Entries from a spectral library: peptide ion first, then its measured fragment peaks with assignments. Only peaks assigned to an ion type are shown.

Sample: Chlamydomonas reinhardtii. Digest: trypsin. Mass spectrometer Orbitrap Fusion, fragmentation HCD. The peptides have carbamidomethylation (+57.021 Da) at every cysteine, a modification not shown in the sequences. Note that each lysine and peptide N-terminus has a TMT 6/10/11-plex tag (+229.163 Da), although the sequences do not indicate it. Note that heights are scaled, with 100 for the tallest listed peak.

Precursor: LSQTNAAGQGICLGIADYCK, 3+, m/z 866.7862
885.435=100 "y5"
376.275=76 "y1"
915.511=74 "b7"
1055.538=73 "y7"
230.171=58 "intact tag"
1157.608=53 "b10"
814.397=52 "y4"
699.370=48 "y3"
844.474=48 "b6"
536.304=42 "y2"
972.529=32 "b8"
1270.695=31 "b11"
1100.581=29 "b9"
1168.622=28 "y8"
1328.651=23 "y9"
773.429=22 "b5"
998.516=22 "y6"
331.143=15 "GIC internal"
133.042=13 "immonium C(cam)"
136.076=12 "immonium Y"
Estimated confidence: very strong